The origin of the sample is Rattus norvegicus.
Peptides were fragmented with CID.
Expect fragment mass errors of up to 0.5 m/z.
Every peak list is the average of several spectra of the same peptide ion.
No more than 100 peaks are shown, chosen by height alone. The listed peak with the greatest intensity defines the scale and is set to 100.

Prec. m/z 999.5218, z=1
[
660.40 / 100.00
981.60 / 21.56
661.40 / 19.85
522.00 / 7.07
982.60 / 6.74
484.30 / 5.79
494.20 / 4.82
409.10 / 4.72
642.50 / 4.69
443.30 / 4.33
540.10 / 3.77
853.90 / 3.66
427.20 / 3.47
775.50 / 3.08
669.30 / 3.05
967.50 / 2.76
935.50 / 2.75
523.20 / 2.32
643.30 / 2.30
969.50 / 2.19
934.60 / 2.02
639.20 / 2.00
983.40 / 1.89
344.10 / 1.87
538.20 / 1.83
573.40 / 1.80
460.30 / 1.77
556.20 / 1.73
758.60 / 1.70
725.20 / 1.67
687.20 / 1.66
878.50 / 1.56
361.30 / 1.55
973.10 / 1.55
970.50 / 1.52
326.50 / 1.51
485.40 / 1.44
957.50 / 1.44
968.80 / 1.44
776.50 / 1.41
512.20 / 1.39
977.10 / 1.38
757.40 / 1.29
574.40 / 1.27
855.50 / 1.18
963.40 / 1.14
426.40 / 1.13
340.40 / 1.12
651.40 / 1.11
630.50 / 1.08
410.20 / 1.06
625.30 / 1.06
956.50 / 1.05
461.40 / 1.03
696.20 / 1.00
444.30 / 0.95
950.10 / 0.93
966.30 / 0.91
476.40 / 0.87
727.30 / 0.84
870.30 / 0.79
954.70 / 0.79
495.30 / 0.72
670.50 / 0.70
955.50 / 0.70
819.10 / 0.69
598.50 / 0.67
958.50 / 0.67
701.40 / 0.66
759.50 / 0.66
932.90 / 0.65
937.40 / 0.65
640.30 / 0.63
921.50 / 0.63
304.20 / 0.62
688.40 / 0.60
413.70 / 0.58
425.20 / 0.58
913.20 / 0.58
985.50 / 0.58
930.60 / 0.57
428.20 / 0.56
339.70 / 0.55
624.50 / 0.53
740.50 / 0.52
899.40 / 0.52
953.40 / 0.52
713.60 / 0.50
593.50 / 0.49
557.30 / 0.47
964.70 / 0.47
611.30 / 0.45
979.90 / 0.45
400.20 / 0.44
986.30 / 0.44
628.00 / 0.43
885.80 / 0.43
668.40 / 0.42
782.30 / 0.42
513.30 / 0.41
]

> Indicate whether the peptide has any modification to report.
Affirmative: cyclisation to pyroglutamate on Q1.

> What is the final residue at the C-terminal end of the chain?
Arginine (R)

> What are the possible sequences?
Q(-17.03)LDSLRER 0.99

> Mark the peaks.
y5 at 660.40, y5 M+1 at 661.40, p-H2O at 981.60

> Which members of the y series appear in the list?
y5.